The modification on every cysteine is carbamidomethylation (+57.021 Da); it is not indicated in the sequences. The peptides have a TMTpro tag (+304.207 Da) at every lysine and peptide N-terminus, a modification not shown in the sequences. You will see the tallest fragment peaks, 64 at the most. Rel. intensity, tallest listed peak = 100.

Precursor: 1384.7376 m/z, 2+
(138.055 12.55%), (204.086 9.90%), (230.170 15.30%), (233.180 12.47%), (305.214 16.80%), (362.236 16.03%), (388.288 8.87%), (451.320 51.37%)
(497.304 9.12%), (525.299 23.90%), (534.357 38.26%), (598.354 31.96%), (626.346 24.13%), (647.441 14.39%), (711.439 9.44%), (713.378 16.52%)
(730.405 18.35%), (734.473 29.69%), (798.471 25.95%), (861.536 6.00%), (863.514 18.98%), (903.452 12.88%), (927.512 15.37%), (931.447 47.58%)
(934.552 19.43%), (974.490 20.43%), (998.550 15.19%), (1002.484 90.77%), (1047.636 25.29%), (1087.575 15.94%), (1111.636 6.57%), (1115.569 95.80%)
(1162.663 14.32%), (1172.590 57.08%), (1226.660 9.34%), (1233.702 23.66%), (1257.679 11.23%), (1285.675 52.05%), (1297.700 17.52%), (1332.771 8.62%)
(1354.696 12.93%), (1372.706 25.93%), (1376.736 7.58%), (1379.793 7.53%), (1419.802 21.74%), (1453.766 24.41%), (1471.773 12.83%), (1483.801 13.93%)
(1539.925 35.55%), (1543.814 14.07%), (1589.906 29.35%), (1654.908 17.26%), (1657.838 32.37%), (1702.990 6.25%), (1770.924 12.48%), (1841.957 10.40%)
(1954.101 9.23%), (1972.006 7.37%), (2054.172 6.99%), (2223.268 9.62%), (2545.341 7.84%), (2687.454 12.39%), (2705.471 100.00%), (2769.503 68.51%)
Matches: {"GYTSW[Dioxidation]AIGLSVADLAESIM[Oxidation]K": "90%"}
Precursor error: +0.3 ppm
Residues the ladder does not order: none
Fragment matches: {"intact tag": 305.214, "b1": 362.236, "y1": 451.320, "a2": 497.304, "b2": 525.299, "y2-CH4SO": 534.357, "y2": 598.354, "b3": 626.346, "y3-CH4SO": 647.441, "y3": 711.439, "b4": 713.378, "y4-CH4SO": 734.473, "y4": 798.471, "y5-CH4SO": 863.514, "a5": 903.452, "y5": 927.512, "b5": 931.447, "y6-CH4SO": 934.552, "a6": 974.490, "y6": 998.550, "b6": 1002.484, "y7-CH4SO": 1047.636, "a7": 1087.575, "y7": 1111.636, "b7": 1115.569, "y8-CH4SO": 1162.663, "b8": 1172.590, "y8": 1226.660, "y9-CH4SO": 1233.702, "a9": 1257.679, "b9": 1285.675, "y9": 1297.700, "y10-CH4SO": 1332.771, "b10-H2O": 1354.696, "b10": 1372.706, "y11-CH4SO": 1419.802, "b11-H2O": 1453.766, "b11": 1471.773, "y11": 1483.801, "y13-CH4SO": 1589.906, "b13": 1657.838, "y14-CH4SO": 1702.990, "b14": 1770.924, "b15": 1841.957}

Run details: The sample analysed here came from Rattus norvegicus. Experimental condition: material: hippocampus; time: aged (70 weeks old at start); tmt mix: ethanol gavage and water gavage rats; fraction: 16. Peptides were produced with trypsin as the protease. Spectra from Q Exactive HF.